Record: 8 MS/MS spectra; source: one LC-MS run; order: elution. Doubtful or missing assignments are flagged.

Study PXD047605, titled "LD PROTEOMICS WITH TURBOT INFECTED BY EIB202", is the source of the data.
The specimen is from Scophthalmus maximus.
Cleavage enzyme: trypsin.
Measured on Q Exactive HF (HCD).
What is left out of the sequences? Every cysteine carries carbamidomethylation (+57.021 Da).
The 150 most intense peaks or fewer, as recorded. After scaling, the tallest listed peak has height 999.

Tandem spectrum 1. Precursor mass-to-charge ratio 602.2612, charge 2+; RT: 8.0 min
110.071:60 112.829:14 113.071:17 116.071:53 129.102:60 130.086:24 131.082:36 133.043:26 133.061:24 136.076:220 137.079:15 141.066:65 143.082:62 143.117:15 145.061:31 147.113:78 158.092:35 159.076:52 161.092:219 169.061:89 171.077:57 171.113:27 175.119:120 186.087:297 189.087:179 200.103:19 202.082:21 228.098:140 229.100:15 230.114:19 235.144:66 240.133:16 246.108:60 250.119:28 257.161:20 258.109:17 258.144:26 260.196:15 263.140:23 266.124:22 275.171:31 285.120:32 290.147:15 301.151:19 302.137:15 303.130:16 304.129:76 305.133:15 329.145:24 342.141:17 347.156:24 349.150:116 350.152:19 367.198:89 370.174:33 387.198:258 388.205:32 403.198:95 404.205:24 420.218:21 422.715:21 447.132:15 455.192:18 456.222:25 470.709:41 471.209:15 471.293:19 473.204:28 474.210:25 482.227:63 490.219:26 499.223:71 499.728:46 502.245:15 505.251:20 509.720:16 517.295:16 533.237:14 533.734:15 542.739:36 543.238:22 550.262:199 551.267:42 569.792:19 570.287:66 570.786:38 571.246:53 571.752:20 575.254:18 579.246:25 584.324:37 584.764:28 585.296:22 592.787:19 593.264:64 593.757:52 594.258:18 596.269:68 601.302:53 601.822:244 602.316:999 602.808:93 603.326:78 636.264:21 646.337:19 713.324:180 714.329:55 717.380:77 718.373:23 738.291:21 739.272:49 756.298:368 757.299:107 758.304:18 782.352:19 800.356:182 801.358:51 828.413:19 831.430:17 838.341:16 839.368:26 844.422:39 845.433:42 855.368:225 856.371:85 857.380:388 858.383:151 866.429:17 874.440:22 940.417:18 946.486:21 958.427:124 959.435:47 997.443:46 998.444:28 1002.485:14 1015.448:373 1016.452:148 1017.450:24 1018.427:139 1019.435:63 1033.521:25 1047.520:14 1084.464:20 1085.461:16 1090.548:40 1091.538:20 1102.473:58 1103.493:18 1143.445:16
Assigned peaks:
129.102: y1-H2O
130.086: y1-NH3
133.043: imm. C(cam)
136.076: imm. Y
137.079: imm. Y 13C
147.113: y1
158.092: a2
169.061: b2-NH3
186.087: b2
349.150: b3
350.152: b3 13C
367.198: y3
447.132: internal-CNN(+0.98)G
482.227: y4
509.720: y8(2+)
579.246: y5-NH3
596.269: y5
739.272: y6-NH3
756.298: y6
757.299: y6 13C
758.304: y6 13C2
838.341: y7-NH3
855.368: y7
856.371: y7 13C
1018.427: y8
1019.435: y8 13C
Candidate peptides:
#1 ANYVCNN(+0.98)GYK (almost certain)
Mods: deamidation on N7 | Matched intensity: 24% | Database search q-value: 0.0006 | Order taken from the database: A1-N2, G8-Y9

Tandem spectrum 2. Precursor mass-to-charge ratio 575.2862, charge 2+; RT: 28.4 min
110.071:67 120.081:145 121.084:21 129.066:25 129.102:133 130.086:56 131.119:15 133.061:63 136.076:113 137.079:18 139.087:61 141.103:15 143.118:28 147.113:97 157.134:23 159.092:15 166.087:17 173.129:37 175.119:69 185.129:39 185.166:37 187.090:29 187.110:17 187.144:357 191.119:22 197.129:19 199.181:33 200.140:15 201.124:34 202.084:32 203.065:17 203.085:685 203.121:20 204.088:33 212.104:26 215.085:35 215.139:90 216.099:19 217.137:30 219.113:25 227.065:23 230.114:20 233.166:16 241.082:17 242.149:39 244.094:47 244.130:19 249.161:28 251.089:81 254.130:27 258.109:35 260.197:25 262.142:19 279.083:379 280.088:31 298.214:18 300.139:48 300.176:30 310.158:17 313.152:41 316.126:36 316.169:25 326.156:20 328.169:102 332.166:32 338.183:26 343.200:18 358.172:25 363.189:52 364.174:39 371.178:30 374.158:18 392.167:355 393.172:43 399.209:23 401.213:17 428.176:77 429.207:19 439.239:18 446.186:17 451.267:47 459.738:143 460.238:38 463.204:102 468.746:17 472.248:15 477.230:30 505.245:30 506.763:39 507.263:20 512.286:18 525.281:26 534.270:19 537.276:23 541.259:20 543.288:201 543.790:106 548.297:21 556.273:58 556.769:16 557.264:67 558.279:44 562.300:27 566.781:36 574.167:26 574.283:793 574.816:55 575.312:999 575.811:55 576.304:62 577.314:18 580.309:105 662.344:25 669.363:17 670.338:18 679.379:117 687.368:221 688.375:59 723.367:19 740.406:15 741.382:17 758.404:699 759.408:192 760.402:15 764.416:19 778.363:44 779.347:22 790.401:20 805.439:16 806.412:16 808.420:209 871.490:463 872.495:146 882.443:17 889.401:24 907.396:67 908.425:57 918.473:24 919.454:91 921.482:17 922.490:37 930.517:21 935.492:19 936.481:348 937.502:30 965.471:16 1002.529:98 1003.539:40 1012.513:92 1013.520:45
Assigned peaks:
129.102: y1-H2O
130.086: y1-NH3
147.113: y1
215.085: b2-CH4SO
244.130: y2-H2O
251.089: a2
262.142: y2
279.083: b2
280.088: b2 13C
298.214: internal-IAL
313.152: internal-PNT
316.169: internal-MIA
328.169: b3-CH4SO
363.189: y3
364.174: a3
374.158: b3-H2O
392.167: b3
393.172: b3 13C
399.209: b4-CH4SO
428.176: internal-PNTD
463.204: b4
477.230: y4
512.286: b5-CH4SO
543.288: precursor-CH4SO(2+)
543.790: precursor-CH4SO(2+) 13C
556.273: y5-H2O
558.279: b5-H2O
669.363: y6-H2O
670.338: y6-NH3
687.368: y6
688.375: y6 13C
741.382: y7-NH3
758.404: y7
759.408: y7 13C
871.490: y8
872.495: y8 13C
1002.529: y9
1003.539: y9 13C
Candidate peptides:
#1 M(+15.99)MIALPNTDK (almost certain)
Mods: oxidation on M1 | Matched intensity: 37% | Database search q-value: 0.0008 | Order taken from the database: L5-P6

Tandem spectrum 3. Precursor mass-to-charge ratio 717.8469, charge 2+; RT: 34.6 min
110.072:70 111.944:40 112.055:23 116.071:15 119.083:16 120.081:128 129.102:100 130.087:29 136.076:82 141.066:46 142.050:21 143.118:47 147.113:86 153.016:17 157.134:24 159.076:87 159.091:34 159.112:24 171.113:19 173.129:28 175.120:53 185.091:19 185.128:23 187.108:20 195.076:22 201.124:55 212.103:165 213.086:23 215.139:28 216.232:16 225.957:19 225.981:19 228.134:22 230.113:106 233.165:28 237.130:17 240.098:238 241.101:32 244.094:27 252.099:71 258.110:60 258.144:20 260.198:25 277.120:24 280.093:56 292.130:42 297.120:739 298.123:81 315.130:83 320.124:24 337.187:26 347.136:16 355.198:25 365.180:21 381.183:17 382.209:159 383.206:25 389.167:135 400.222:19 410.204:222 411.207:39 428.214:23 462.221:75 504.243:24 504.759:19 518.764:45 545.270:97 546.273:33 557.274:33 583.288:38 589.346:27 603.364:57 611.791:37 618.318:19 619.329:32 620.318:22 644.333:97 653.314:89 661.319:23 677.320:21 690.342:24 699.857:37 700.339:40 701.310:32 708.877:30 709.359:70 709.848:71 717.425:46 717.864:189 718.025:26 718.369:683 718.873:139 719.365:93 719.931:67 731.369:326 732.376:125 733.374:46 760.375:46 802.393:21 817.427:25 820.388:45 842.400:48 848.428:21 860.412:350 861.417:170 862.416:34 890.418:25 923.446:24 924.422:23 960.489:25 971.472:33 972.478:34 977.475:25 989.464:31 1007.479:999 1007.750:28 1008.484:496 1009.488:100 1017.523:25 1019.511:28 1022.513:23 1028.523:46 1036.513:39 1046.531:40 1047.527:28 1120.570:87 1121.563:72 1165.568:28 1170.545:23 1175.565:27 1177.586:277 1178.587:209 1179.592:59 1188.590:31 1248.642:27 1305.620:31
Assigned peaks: -
Candidate peptides: unassigned

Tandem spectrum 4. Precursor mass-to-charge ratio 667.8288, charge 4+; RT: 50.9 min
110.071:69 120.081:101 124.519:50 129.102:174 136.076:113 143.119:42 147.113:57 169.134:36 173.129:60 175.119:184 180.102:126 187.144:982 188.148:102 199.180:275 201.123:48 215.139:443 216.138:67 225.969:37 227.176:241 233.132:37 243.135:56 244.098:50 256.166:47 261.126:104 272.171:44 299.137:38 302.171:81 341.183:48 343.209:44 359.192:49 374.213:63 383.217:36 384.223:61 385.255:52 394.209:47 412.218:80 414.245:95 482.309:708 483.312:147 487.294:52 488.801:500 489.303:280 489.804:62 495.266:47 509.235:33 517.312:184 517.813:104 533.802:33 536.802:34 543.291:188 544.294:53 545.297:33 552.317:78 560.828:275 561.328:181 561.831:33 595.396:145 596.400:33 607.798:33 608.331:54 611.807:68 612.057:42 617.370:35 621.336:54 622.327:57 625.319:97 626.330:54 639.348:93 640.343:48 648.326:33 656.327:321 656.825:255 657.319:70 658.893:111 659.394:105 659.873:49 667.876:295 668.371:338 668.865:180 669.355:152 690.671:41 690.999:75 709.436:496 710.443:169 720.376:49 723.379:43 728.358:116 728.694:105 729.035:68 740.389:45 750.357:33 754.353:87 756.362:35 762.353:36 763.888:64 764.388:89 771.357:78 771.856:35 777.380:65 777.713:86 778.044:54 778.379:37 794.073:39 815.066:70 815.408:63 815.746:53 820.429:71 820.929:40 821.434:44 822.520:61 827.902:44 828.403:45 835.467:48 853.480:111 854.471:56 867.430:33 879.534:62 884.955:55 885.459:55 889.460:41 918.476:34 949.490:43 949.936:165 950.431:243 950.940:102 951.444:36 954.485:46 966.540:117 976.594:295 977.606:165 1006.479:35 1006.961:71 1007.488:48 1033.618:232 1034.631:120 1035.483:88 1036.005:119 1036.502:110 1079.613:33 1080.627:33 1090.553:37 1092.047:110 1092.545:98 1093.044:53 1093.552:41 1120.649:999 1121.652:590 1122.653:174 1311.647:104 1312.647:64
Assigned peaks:
175.119: y1
272.171: y2
343.209: y3
414.245: y4
543.291: y5
544.294: y5 13C
545.297: y5 13C2
639.348: y6-NH3
762.353: b14-H2O(2+)
771.357: b14(2+)
771.856: b14(2+) 13C
827.902: b15(2+)
828.403: b15(2+) 13C
949.936: b17(2+)
950.431: b17(2+) 13C
950.940: b17(2+) 13C2
951.444: b17(2+) 13C3
1006.479: b18(2+)
1090.553: y20(2+)
Candidate peptides:
#1 TEEKEEPKPEGAESLEDLLEAAPR as its M+1 isotope (highly likely)
Mods: none | Matched intensity: 9% | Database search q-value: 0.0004 | Order taken from the database: T1-K4, E5-S14, E16-D17

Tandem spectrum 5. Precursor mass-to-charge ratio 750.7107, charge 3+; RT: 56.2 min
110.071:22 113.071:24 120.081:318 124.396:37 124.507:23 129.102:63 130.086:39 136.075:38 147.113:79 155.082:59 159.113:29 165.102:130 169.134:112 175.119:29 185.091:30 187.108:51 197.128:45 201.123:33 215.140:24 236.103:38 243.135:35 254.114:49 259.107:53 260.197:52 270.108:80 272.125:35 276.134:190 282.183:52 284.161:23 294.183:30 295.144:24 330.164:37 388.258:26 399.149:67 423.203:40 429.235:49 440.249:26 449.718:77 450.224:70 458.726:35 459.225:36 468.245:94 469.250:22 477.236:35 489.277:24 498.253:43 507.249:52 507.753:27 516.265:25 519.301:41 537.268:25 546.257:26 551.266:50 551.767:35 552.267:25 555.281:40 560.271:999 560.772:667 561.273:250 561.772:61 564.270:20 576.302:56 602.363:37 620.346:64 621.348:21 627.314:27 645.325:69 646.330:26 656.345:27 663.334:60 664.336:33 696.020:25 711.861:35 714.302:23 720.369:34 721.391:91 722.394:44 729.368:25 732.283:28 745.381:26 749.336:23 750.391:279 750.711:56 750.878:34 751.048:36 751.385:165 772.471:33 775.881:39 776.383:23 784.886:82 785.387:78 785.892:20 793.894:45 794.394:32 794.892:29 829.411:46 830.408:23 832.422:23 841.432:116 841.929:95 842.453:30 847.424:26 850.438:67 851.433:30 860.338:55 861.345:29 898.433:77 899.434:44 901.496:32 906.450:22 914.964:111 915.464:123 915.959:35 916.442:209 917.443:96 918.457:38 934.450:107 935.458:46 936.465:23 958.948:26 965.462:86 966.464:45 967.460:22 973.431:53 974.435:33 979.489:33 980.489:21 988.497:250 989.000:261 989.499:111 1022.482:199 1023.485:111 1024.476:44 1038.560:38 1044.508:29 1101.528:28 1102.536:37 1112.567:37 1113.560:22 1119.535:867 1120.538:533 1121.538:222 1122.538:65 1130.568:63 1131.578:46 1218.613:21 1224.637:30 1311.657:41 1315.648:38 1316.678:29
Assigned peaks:
120.081: imm. F
129.102: y1-H2O
130.086: y1-NH3
147.113: y1
155.082: internal-PG
159.113: a2
169.134: internal-PV-CO
185.091: internal-SP
187.108: b2
197.128: internal-PV
201.123: internal-SL
215.140: internal-LE-CO
243.135: internal-LE
254.114: internal-SPS-H2O
260.197: y2
270.108: internal-PGD
272.125: internal-SPS
282.183: b3-H2O
284.161: internal-SPV
294.183: internal-PVP
330.164: internal-SLE
388.258: y3
399.149: internal-PGDE
429.235: b4
468.245: internal-PSSPV
469.250: internal-PSSPV 13C
477.236: internal-SLEF
519.301: y4
551.266: y10-H2O(2+)
551.767: y10-H2O(2+) 13C
552.267: y10-H2O(2+) 13C2
560.271: y10(2+)
560.772: y10(2+) 13C
561.273: y10(2+) 13C2
561.772: y10(2+) 13C3
576.302: b5
620.346: y5
621.348: y5 13C
645.325: b6-H2O
646.330: b6-H2O 13C
663.334: b6
664.336: b6 13C
721.391: y6
722.394: y6 13C
784.886: y15-H2O(2+)
785.387: y15-H2O(2+) 13C
785.892: y15-H2O(2+) 13C2
793.894: y15(2+)
794.394: y15(2+) 13C
794.892: y15(2+) 13C2
829.411: b8-H2O
830.408: b8-H2O 13C
832.422: y7-H2O
847.424: b8
850.438: y7
916.442: b9-H2O
917.443: b9-H2O 13C
934.450: b9
935.458: b9 13C
936.465: b9 13C2
965.462: y8
966.464: y8 13C
967.460: y8 13C2
1022.482: y9
1023.485: y9 13C
1101.528: y10-H2O
1102.536: y10-H2O 13C
1112.567: b11-H2O
1119.535: y10
1120.538: y10 13C
1121.538: y10 13C2
1122.538: y10 13C3
1130.568: b11
1131.578: b11 13C
1218.613: y11
1315.648: y12
Candidate peptides:
#1 VSLEFSPSSPVPGDETTMQLK as its M+1 isotope (almost certain)
Mods: none | Matched intensity: 65% | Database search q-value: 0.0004 | Order taken from the database: V1-S2, L3-E4, P7-S8

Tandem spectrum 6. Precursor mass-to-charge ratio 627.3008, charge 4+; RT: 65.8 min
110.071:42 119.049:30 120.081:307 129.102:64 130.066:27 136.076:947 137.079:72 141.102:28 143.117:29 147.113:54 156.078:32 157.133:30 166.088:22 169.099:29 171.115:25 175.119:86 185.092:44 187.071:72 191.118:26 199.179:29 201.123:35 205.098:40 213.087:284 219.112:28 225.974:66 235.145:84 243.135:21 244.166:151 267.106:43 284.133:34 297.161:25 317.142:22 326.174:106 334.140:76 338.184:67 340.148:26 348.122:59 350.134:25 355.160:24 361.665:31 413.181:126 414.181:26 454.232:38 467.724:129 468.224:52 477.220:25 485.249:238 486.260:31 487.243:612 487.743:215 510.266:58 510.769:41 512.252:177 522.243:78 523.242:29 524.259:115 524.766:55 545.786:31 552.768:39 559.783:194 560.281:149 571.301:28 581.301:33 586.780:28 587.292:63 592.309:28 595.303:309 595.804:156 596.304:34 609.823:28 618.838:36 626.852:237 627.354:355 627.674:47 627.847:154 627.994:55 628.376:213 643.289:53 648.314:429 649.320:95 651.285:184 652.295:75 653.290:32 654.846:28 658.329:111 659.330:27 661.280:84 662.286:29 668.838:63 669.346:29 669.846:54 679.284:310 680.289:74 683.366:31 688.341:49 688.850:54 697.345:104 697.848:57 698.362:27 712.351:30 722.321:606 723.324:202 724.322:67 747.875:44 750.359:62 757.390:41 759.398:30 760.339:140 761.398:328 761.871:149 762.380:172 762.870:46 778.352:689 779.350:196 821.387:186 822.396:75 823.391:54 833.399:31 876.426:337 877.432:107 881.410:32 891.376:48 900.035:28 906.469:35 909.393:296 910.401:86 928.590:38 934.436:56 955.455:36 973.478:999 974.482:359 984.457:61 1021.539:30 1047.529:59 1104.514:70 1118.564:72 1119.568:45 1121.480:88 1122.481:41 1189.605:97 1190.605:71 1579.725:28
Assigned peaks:
110.071: imm. H
120.081: imm. F
129.102: y1-H2O
136.076: imm. Y
137.079: imm. Y 13C
141.102: a2
143.117: internal-AV-CO
147.113: y1
169.099: b2
171.115: internal-AV
187.071: internal-AD
191.118: internal-AF-CO
201.123: internal-VT
205.098: internal-FG
219.112: internal-AF
244.166: y2
317.142: y5-H2O(2+)
334.140: internal-FGE
338.184: internal-VTH
350.134: internal-GEY
355.160: b4
361.665: y6(2+)
454.232: b5
467.724: b9(2+)
468.224: b9(2+) 13C
522.243: y4
523.242: y4 13C
524.259: b10(2+)
524.766: b10(2+) 13C
559.783: b11(2+)
560.281: b11(2+) 13C
587.292: y5-CH4SO
595.303: b12(2+)
595.804: b12(2+) 13C
596.304: b12(2+) 13C2
651.285: y5
658.329: y6-CH4SO
659.330: y6-CH4SO 13C
668.838: b13(2+)
688.341: b14-H2O(2+)
688.850: b14-H2O(2+) 13C
697.345: b14(2+)
697.848: b14(2+) 13C
722.321: y6
723.324: y6 13C
724.322: y6 13C2
757.390: y7-CH4SO
761.871: b15(2+)
821.387: y7
822.396: y7 13C
934.436: b9
984.457: y8
1047.529: b10
1118.564: b11
1119.568: b11 13C
1189.605: b12
1190.605: b12 13C
Candidate peptides:
#1 PADAVTHNQLAAFGEYVAEMM(+15.99)PK (about even)
#2 PADAVTHNQLAAFGEYVAEM(+15.99)MPK (about even)
Same sequence; the site is what is uncertain.

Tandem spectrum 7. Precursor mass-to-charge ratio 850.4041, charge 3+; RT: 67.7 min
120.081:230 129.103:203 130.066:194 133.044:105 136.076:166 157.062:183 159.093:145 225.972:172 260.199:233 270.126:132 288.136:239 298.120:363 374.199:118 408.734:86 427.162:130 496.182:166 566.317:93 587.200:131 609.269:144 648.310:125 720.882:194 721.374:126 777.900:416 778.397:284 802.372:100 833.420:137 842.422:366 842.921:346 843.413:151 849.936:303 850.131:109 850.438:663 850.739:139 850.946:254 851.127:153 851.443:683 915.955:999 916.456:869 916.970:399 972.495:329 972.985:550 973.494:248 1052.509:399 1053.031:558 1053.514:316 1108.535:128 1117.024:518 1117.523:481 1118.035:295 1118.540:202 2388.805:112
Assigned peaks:
120.081: imm. F
129.103: y1-H2O
133.044: imm. C(cam)
136.076: imm. Y
159.093: imm. W
260.199: y2
288.136: a2
298.120: b2-H2O
427.162: b3-H2O
587.200: b4-H2O
720.882: y13(2+)
777.900: y14(2+)
778.397: y14(2+) 13C
833.420: y15-H2O(2+)
842.422: y15(2+)
842.921: y15(2+) 13C
915.955: y16(2+)
916.456: y16(2+) 13C
972.495: y17(2+)
1052.509: y18(2+)
1108.535: y19-NH3(2+)
1117.024: y19(2+)
1117.523: y19(2+) 13C
Candidate peptides:
#1 EWECLFENFYRPSAVSGSELK as its M+1 isotope (highly likely)
Mods: only the fixed ones | Matched intensity: 52% | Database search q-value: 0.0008 | Order taken from the database: E1-W2, F9-E19, L20-K21

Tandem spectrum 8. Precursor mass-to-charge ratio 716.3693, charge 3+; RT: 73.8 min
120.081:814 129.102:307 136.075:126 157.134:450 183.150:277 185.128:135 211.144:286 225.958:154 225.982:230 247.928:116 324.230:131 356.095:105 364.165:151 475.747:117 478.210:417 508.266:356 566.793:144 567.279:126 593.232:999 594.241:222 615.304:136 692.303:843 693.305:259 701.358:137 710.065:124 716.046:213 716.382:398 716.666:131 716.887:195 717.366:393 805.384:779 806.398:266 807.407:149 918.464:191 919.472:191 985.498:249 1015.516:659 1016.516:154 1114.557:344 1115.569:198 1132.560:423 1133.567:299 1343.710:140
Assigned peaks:
120.081: imm. F
129.102: y1-H2O
157.134: a2
183.150: internal-PL-CO
185.128: b2
211.144: internal-PL
324.230: internal-PLL
364.165: y3
478.210: y4
508.266: y9(2+)
566.793: b10(2+)
593.232: y5
594.241: y5 13C
615.304: b11(2+)
692.303: y6
693.305: y6 13C
805.384: y7
918.464: y8
919.472: y8 13C
985.498: b9
1015.516: y9
1016.516: y9 13C
1114.557: b10-H2O
1115.569: b10-H2O 13C
1132.560: b10
1133.567: b10 13C
Candidate peptides:
#1 ALGVFHLCSFPLLVN(+0.98)NCGK (highly likely)
#2 ALGVFHLCSFPLLVNN(+0.98)CGK (less likely)
Same sequence; the site is what is uncertain.
Mods: deamidation on N15 | Matched intensity: 75% | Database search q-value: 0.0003 | Order taken from the database: A1-L2, G3-S9, C17-K19